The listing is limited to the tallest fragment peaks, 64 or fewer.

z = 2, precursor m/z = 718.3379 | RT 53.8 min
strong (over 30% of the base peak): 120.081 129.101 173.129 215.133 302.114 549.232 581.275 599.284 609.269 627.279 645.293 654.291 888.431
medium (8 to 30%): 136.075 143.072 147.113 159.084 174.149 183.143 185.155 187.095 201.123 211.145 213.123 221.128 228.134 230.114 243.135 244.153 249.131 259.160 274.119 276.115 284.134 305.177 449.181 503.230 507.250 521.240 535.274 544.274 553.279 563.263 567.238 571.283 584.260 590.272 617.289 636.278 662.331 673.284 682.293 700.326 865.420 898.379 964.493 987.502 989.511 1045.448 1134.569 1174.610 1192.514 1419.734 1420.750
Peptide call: DWFVPEDLESAK
Match confidence: 99%
Could also be: none
Calculated monoisotopic mass: 1434.6667 Da; Error: -3.8 ppm; Intensity explained: 25%; Bond coverage: 6 of 11; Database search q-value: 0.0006; Residues the ladder does not order: D1-W2, P5-E6, D7-E9, S10-A11
Assigned peaks:
F immonium 120.08
y1-H2O 129.10
y1 147.11
y2-NH3 201.12
a2 274.12
b2 302.11
y3 305.18
b3 449.18
int(PEDLE) 584.26
y6 662.33
y8 888.43
y9 987.50
y10 1134.57

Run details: Digestion of the proteins employed trypsin.